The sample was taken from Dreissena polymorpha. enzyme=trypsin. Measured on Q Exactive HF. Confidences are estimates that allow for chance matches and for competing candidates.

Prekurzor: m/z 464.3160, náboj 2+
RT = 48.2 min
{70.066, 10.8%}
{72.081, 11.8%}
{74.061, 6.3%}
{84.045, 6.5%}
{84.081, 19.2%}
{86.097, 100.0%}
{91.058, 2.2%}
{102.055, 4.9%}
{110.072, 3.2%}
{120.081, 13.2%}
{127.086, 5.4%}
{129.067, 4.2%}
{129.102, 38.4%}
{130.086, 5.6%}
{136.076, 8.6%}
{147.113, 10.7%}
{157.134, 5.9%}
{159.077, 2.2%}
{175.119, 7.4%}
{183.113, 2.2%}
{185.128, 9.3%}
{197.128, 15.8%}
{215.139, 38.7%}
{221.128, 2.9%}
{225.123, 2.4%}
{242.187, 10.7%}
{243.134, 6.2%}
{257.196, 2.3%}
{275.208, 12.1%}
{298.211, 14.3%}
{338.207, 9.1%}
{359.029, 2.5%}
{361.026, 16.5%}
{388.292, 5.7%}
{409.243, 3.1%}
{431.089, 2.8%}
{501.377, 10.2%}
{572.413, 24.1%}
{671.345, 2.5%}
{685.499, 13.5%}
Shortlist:
1. EIIALLKK [99%]
Modifications: none; Formula: C44H82N10O11; Calculated monoisotopic mass: 926.6165 Da; Error: +1.1 ppm; Explained intensity: 75%; Backbone bonds with an ion: 6 of 7
Marked peaks: 84.05 = E-18 immonium, 84.08 = K-17 immonium, 86.10 = L/I immonium, 102.06 = a1, 129.10 = y1-18, 130.09 = y1-17, 147.11 = y1, 157.13 = IA-28 internal, 185.13 = IA internal, 215.14 = a2, 225.12 = b2-18, 242.19 = LK internal, 243.13 = b2, 257.20 = y2-18, 275.21 = y2, 298.21 = IIA internal, 338.21 = b3-18, 388.29 = y3, 409.24 = b4-18, 501.38 = y4, 572.41 = y5, 685.50 = y6